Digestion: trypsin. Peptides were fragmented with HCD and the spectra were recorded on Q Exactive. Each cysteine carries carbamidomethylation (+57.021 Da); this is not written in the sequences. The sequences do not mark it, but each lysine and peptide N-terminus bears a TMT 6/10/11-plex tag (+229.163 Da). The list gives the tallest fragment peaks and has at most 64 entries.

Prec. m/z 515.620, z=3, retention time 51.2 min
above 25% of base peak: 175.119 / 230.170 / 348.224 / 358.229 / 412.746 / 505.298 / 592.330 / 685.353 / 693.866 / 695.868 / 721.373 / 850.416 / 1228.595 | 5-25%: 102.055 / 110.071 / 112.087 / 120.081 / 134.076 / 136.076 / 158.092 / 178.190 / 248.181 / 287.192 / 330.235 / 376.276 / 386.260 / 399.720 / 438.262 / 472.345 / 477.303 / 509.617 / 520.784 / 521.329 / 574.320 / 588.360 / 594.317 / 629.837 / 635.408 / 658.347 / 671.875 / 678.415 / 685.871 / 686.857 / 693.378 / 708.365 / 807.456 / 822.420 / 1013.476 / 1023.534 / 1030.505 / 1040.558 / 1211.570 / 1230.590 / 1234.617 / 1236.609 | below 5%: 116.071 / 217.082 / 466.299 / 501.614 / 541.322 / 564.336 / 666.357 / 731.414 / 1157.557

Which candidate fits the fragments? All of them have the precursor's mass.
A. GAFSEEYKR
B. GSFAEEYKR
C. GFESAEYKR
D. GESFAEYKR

A, which is GAFSEEYKR. Matches among the b and y ions: 15 for A, 10 for B, 9 for C and 9 for D.

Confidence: 99%
Assignments:
175.12  y1
348.22  y3^2
412.75  y4^2
1040.56  y6
520.78  y6^2
594.32  y7^2
629.84  y8^2
287.19  b1
358.23  b2
505.30  b3
592.33  b4
721.37  b5
850.42  b6
1013.48  b7
685.87  b8^2
158.09  y1-NH3
678.42  y3-NH3
807.46  y4-NH3
1023.53  y6-NH3
574.32  b4-H2O
330.24  a2
477.30  a3
564.34  a4
693.38  a5
822.42  a6
509.62  precursor-H2O^3
217.08  internal SE
521.33  internal YK
102.06  imm. E
112.09  imm. R-NH3
120.08  imm. F
136.08  imm. Y
230.17  tag ion